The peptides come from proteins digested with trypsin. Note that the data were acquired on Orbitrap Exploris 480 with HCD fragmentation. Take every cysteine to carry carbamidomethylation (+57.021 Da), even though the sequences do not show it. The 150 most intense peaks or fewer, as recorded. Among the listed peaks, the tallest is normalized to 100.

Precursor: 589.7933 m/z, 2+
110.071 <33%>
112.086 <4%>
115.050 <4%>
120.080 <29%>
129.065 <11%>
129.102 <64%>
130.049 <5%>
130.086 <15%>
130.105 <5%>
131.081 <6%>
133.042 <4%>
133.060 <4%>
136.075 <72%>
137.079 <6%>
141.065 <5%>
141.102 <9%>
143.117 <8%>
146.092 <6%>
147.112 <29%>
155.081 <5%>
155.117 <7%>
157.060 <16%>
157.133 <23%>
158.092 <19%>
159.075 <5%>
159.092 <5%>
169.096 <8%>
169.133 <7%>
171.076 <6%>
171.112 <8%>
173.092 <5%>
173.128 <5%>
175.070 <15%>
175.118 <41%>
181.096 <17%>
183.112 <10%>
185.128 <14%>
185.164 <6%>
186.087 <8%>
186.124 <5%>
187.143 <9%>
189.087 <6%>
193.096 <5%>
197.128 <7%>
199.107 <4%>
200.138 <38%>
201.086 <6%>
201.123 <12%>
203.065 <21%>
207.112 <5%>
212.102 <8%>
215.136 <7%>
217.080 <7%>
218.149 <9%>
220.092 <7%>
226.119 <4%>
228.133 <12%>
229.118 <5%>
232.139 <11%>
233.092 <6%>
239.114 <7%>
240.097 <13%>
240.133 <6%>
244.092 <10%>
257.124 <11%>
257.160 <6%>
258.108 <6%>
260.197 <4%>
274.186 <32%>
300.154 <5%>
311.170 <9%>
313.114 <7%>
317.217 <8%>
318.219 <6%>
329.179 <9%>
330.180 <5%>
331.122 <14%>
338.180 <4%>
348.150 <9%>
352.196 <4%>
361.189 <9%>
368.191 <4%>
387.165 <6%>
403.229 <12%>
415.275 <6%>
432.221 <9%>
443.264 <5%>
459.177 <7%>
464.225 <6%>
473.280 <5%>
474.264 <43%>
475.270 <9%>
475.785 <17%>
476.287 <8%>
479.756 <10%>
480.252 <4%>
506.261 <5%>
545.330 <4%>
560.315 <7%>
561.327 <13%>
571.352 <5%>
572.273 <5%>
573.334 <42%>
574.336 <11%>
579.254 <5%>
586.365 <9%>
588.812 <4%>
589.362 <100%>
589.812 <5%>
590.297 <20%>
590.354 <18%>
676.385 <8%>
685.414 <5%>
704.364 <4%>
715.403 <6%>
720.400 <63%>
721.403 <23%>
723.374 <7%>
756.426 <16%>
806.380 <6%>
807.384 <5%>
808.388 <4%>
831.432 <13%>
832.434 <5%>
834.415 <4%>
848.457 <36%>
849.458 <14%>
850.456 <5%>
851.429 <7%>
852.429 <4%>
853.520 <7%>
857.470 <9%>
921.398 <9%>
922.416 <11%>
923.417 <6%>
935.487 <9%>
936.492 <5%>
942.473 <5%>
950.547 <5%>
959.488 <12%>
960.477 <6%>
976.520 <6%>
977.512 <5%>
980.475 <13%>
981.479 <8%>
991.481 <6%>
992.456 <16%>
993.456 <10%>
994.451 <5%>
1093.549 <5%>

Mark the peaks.
175.118 (y1 +R) | 274.186 (y2 +V) | 403.229 (y3 +E) | 474.264 (y4 +A) | 573.334 (y5 +V) | 720.400 (y6 +F) | 848.457 (y7 +Q) | 976.520 (y8 +Q) | 203.065 (b2 +SD) | 331.122 (b3 +Q) | 459.177 (b4 +Q) | 158.092 (y1-NH3) | 257.160 (y2-NH3) | 831.432 (y7-NH3) | 959.488 (y8-NH3) | 479.756 (y8-H2O²⁺) | 313.114 (b3-H2O) | 175.070 (a2) | 300.154 (internal VAE) | 112.086 (immonium R-NH3) | 120.080 (immonium F) | 475.270 (y4 M+1) | 574.336 (y5 M+1) | 721.403 (y6 M+1) | 832.434 (y7-NH3 M+1) | 849.458 (y7 M+1) | 850.456 (y7 M+2)

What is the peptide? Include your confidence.
1. SDQQFVAEVR 99%

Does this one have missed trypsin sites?
None.

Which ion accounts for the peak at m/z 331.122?
The ion b3 accounts for m/z 331.122: the first 3 residues (SDQ), charge 1+.

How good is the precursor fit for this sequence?
The theoretical m/z is 589.7937, which gives an error of -0.6 ppm.

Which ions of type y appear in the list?
y1, y2, y3, y4, y5, y6, y7 and y8.